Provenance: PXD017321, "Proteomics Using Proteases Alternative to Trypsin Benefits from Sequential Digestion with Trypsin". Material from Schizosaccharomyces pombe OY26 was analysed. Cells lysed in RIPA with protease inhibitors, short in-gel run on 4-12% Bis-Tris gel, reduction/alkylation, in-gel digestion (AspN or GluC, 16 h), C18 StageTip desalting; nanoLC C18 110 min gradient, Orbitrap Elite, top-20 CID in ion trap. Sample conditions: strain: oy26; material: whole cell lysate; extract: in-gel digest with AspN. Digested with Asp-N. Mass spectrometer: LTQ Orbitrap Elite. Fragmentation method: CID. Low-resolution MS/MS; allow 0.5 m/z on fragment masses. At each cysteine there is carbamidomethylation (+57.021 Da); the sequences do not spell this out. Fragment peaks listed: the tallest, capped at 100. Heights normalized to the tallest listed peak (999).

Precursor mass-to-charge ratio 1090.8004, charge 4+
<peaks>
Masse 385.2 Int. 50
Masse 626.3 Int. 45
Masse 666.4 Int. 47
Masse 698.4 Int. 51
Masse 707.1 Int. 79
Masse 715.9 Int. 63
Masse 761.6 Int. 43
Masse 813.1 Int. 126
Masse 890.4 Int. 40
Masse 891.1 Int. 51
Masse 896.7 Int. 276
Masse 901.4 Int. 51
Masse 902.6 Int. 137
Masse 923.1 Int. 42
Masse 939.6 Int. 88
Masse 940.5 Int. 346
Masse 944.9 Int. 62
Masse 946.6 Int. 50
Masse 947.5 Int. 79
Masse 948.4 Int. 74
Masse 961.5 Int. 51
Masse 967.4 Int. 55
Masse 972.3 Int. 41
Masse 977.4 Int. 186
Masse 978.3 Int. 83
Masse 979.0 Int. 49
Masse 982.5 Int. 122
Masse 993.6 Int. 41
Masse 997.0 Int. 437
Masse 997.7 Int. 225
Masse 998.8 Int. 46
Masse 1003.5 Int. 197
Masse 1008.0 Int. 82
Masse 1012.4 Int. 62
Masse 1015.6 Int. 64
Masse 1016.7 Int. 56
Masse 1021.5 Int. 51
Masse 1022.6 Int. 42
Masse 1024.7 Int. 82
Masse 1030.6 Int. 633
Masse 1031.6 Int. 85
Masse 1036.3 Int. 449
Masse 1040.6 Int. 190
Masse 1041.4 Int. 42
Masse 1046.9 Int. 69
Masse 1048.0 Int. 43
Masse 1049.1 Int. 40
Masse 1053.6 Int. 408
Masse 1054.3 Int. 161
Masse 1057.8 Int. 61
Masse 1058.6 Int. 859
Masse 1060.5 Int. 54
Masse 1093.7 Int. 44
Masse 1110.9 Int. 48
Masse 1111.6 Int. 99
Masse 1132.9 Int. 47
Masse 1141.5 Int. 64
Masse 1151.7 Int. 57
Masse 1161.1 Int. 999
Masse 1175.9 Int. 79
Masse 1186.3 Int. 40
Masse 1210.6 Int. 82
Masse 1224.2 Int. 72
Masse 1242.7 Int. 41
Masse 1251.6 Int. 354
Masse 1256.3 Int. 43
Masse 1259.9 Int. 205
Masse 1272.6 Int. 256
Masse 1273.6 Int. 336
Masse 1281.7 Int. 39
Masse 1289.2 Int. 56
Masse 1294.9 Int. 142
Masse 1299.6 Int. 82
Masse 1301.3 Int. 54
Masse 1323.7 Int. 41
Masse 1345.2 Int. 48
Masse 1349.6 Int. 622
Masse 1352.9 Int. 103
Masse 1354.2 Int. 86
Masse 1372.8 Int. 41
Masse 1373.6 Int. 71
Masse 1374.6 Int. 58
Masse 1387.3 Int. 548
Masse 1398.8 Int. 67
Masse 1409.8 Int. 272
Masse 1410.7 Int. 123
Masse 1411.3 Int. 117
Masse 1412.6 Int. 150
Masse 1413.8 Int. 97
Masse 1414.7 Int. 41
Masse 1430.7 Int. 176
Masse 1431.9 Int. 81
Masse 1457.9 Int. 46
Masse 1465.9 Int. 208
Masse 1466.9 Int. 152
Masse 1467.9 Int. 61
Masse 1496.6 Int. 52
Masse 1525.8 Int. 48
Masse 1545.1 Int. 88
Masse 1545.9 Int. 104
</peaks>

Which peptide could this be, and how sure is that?
DRFVSELYKGLTTNPGDVPMVPTWIIGTPDGNEHGSYLAL
Estimated probability: 99%

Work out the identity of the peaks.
{"b14^2+": 813.1, "a8": 982.5, "b18^2+ or b27^3+": 997.0, "y9": 1003.5, "b28^3+": 1030.6, "y10": 1060.5, "b21^2+": 1161.1, "b23^2+": 1259.9, "y12": 1272.6, "b36^3+": 1294.9, "b24^2+": 1352.9, "y13": 1373.6, "y13 isotope": 1374.6, "b12": 1409.8, "b12 isotope": 1410.7, "y14-H2O": 1412.6, "y14": 1430.7, "b26^2+": 1465.9, "y15-H2O": 1525.8, "b28^2+": 1545.1}

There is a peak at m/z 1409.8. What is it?
Ion b12 is the peak at m/z 1409.8: the first 12 residues (DRFVSELYKGLT), charge 1+.

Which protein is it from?
Hexokinase-1 (hxk1, Q09756), residues 50 to 89.

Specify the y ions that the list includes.
y9, y10, y12, y13 and y14.